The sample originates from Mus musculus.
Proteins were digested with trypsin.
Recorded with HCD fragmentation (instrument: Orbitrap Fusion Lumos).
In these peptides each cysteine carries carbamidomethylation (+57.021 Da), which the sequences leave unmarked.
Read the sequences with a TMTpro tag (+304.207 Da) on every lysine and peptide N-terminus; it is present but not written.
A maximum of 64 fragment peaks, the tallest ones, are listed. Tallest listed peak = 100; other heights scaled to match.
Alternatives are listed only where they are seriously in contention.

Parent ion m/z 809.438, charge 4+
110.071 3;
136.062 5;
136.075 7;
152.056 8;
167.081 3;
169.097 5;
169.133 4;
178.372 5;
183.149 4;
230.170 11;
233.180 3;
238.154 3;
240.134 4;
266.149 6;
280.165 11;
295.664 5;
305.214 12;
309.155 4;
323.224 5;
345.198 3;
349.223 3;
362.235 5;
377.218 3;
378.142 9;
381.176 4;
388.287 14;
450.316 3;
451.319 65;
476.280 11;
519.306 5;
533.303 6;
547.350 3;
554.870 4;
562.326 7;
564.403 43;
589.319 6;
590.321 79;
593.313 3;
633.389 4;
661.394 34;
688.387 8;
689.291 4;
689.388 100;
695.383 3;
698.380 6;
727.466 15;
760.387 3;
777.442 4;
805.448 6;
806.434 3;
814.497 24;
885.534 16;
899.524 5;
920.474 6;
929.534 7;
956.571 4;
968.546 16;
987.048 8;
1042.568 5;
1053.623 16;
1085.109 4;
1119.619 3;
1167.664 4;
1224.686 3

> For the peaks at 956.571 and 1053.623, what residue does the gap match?
A difference of 97.052 is observed; it matches proline (P), residue mass 97.053.

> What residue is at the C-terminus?
The residue is lysine (K).

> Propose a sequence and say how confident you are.
1. GNNVPLS[Phospho]PVDGSNKNPAASYLK (99%)

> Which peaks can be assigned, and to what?
451.319	y1
564.403	y2
727.466	y3
814.497	y4
885.534	y5
956.571	y6
1053.623	y7
1167.664	y8
929.534	y12++
987.048	y13++
1085.109	y15++
362.235	b1
476.280	b2
590.321	b3
689.388	b4
899.524	b6
1119.619	y16-H3PO4++
1224.686	y18-H3PO4++
968.546	b7-H3PO4
1042.568	b15-H3PO4++
562.326	a3
661.394	a4
169.097	internal-PA
240.134	internal-PAA
378.142	internal-PLS[Phospho]
547.350	internal-NK
689.291	internal-PLS[Phospho]PVD
136.075	Y immonium
305.214	intact tag

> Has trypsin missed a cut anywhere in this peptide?
1 left uncut: after K14.

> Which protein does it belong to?
Cordon-bleu protein-like 1 (Cobll1, Q3UMF0), residues 764 to 785.

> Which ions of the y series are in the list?
y1, y2, y3, y4, y5, y6, y7, y8, y12, y13 and y15.